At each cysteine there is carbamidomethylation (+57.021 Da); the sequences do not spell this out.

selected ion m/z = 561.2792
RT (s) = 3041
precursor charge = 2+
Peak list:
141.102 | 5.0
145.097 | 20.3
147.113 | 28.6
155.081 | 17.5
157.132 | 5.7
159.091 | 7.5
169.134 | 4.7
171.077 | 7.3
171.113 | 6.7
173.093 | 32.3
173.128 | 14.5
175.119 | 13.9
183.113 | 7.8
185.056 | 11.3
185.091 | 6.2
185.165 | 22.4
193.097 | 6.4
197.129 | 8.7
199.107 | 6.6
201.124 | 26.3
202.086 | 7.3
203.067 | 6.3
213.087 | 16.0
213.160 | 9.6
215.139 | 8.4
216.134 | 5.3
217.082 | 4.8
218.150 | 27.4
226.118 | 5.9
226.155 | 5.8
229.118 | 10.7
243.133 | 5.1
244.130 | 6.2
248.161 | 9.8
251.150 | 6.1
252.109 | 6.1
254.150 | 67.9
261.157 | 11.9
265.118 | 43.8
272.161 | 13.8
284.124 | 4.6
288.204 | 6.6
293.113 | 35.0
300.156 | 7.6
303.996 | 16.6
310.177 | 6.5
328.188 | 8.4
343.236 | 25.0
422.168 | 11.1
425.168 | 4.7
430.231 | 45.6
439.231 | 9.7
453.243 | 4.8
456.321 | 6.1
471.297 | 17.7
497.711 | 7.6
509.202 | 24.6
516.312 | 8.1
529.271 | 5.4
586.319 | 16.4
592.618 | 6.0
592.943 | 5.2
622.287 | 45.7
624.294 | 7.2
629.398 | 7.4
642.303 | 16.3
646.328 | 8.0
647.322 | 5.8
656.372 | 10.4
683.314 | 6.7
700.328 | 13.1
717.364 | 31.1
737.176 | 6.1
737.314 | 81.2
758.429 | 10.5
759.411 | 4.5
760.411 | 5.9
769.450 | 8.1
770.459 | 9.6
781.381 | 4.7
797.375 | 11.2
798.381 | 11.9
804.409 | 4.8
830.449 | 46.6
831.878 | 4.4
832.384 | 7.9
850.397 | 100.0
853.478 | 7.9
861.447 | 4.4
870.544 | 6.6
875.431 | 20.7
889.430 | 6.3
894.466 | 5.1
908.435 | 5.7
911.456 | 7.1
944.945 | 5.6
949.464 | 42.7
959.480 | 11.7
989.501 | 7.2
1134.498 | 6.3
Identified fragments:
147.113,y1
422.168,y3
509.202,y4
622.287,y5
737.314,y6
850.397,y7
949.464,y8
173.093,b2
272.161,b3
244.130,y2-H2O
832.384,y7-H2O
155.081,b2-H2O
254.150,b3-H2O
145.097,a2
328.188,VLD internal
Match: ATVLDLSCN[+0.9840]K [0.98]
Elemental formula: C46H80N12O18S | Intensity explained: 36% | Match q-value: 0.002 | From protein: Leucine-rich repeat-containing protein 59 (LRRC59, Q5E9X4) | Observed mass: 1120.544 Da | Stretches of unproven order: A1-T2, C8-N9

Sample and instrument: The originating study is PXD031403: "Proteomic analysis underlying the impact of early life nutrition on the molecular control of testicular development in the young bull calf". Source organism: Bos taurus. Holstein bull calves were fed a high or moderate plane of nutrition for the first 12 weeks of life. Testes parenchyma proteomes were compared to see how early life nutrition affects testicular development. Sample conditions: material: testes parenchyma. The protein sample was treated with trypsin for digestion. Spectra from Q Exactive, fragmentation method HCD.